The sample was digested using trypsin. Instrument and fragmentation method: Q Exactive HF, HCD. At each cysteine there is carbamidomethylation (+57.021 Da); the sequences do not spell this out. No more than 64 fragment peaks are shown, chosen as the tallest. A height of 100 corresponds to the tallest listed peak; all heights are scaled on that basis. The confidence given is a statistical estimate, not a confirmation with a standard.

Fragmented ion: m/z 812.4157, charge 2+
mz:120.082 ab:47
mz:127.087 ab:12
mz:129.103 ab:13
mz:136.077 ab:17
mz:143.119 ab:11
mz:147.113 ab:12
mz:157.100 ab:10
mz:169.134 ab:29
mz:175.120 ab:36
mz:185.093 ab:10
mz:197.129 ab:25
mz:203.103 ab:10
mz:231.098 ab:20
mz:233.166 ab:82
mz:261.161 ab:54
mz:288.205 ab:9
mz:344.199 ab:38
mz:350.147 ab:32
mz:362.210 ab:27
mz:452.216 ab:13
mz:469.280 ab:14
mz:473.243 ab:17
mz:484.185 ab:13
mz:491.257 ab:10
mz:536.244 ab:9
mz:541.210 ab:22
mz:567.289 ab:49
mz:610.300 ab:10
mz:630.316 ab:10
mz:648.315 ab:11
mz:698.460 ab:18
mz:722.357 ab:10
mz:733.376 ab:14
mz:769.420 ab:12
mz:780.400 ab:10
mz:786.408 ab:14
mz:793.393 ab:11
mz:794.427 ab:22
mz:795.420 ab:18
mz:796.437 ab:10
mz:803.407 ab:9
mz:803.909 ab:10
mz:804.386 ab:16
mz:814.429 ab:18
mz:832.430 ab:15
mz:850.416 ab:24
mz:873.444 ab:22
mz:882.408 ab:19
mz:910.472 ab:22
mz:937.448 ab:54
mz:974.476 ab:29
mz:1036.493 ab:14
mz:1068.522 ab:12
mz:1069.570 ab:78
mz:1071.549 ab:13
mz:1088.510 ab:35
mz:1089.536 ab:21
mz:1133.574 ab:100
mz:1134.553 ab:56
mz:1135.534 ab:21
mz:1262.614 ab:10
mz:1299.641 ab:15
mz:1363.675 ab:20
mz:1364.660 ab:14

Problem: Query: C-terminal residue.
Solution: Arginine, i.e. R.

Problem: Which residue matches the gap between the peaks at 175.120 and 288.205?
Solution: Gap of 113.085 observed, consistent with residue mass 113.084 for leucine or isoleucine (L/I).

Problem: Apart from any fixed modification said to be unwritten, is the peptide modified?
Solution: Yes, modified as follows: oxidation on M11.

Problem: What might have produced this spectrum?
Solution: FITEPVSGAEM(ox)GTLR (confidence 0.99)

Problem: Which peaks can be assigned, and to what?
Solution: y1 +R at 175.120 | y2 +L at 288.205 | y6 at 722.357 | y7 +A at 793.393 | y8 +G at 850.416 | y9 +S at 937.448 | y11 +PV at 1133.574 | y11(2+) at 567.289 | y12 +E at 1262.614 | b2 +FI at 261.161 | b3 +T at 362.210 | b4 +E at 491.257 | y9-CH4SO at 873.444 | y11-CH4SO at 1069.570 | b3-H2O at 344.199 | b4-H2O at 473.243 | a2 at 233.166 | precursor-H2O(2+) at 803.407 | internal PV-CO at 169.134 | internal PV at 197.129 | internal TE-CO at 203.103 | internal TE at 231.098 | immonium F at 120.082 | precursor-H2O(2+) M+1 at 803.909

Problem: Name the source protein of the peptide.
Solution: Cingulin (CGN, Q9P2M7), residues 22 to 36.